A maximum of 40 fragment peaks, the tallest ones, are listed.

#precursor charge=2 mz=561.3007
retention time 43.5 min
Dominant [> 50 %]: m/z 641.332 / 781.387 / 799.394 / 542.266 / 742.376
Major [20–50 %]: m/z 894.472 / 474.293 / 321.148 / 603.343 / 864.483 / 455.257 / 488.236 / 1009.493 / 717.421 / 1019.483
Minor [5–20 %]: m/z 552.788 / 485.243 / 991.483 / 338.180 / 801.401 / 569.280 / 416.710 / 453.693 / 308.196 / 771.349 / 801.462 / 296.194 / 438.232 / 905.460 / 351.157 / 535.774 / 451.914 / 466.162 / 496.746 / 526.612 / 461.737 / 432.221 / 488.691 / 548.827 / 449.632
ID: no peptide assigned
Precursor neutral mass: 1120.587 Da

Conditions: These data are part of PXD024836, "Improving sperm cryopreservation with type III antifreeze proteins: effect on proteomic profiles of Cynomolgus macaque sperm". The study asks how antifreeze protein III (AFP III) protects cynomolgus macaque sperm during cryopreservation. Sperm proteomes of three groups were compared: fresh sperm, sperm frozen-thawed without AFP III, and sperm frozen-thawed with 0.1 µg/ml AFP III. The sample: organism: Macaca fascicularis; material: sperm. Digested with trypsin. Acquisition was done on timsTOF Pro.